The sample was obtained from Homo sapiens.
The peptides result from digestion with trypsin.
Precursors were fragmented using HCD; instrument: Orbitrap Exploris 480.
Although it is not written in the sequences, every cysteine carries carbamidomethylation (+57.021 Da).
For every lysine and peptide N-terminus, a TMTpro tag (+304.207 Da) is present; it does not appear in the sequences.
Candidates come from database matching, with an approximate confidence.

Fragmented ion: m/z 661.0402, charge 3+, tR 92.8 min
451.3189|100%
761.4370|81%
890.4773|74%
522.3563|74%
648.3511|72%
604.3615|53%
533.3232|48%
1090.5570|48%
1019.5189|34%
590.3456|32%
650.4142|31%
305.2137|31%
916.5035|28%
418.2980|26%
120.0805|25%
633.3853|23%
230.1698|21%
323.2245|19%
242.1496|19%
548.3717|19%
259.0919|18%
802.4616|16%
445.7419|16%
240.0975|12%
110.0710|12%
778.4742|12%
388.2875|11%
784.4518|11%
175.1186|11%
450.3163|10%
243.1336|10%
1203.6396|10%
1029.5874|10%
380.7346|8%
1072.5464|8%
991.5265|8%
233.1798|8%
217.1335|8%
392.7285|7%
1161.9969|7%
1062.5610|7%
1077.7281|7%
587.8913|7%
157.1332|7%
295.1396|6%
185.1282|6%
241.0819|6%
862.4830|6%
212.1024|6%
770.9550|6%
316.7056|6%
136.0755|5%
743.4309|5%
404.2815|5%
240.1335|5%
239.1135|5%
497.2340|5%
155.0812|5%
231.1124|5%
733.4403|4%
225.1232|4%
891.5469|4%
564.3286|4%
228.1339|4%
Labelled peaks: AL-CO internal 157.13 | AL internal 185.13 | LE-H2O internal 225.12 | EE-H2O internal 241.08 | LQ internal 242.15 | LE internal 243.13 | EE internal 259.09 | cleaved tag 305.21 | b1 418.30 | y1 451.32 | y2 522.36 | b2 533.32 | y3-NH3 633.39 | b3 648.35 | y3 650.41 | a4 733.44 | b4-H2O 743.43 | b4 761.44 | y4 778.47 | a5 862.48 | b5 890.48 | a6 991.53 | b6 1019.52 | a7 1062.56 | b7-H2O 1072.55 | b7 1090.56 | b8 1203.64
Suggested sequence: LN[Deamidated]DLEEALQQAK (confidence 0.99)
PTMs: deamidation on N2; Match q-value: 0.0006; From protein: Keratin, type II cytoskeletal 2 epidermal (KRT2, P35908); Location: 442-453; Organism: Homo sapiens; Precursor neutral mass: 1980.099 Da; Stretches of unproven order: none